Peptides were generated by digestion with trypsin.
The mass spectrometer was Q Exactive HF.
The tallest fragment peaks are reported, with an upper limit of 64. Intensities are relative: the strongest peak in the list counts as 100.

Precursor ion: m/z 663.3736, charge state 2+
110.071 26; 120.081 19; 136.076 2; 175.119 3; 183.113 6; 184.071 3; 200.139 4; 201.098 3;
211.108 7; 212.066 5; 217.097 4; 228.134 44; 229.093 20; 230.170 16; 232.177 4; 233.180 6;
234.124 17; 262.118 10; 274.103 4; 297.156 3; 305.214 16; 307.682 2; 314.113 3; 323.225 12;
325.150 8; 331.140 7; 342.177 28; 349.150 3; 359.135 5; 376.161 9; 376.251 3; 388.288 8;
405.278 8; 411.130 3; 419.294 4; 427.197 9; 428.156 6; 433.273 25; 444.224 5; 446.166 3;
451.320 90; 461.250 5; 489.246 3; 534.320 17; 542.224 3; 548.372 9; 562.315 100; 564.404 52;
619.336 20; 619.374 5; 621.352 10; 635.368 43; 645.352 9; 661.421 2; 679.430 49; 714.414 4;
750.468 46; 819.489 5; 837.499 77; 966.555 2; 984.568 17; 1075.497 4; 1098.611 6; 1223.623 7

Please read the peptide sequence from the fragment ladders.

Precursor at m/z 663.3736 and 2+, hence neutral mass 1324.733 Da.

y ions read from the C-terminal end; the starting point is water plus a proton (19.018):
y1 451.320: +432.302 = K(+304.21)
y2 564.404: +113.084 = L/I
y3 679.430: +115.026 = D
y4 750.468: +71.038 = A
y5 837.499: +87.031 = S
y6 984.568: +147.069 = F
y7 1098.611: +114.043 = N
From the last y ion to the intact peptide (MH+): 227.13 = a gap, perhaps A + R, or L/I + N, or Q + V

Take a proton (1.007) as the start and read the b series from the N-terminus:
b2 228.134: +227.127 = a gap, perhaps A + R, or L/I + N, or Q + V
b3 342.177: +114.043 = N
b4 489.246: +147.069 = F

That gives [227.127]NFSADLK(+304.21); these steps do not settle the rest. Read L as L or I.

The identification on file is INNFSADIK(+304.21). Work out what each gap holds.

- IN: calculated 227.127, observed 227.127
Peptide mass: 1324.731 Da (calculated).

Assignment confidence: 99%
Ions assigned: immonium F at 120.081, a2 at 200.139, internal-NN-CO at 201.098, b2-NH3 at 211.108, b2 at 228.134, internal-NN at 229.093, internal-NF-CO at 234.124, internal-NF at 262.118, internal-SAD at 274.103, cleaved tag at 305.214, b3-NH3 at 325.150, internal-NFS-H2O at 331.140, b3 at 342.177, internal-NFS at 349.150, internal-NNF at 376.161, y1 at 451.320, a4 at 461.250, b4 at 489.246, y2 at 564.404, y3-H2O at 661.421, y3 at 679.430, y4 at 750.468, y5-H2O at 819.489, y5 at 837.499, y6-H2O at 966.555, y6 at 984.568, y7 at 1098.611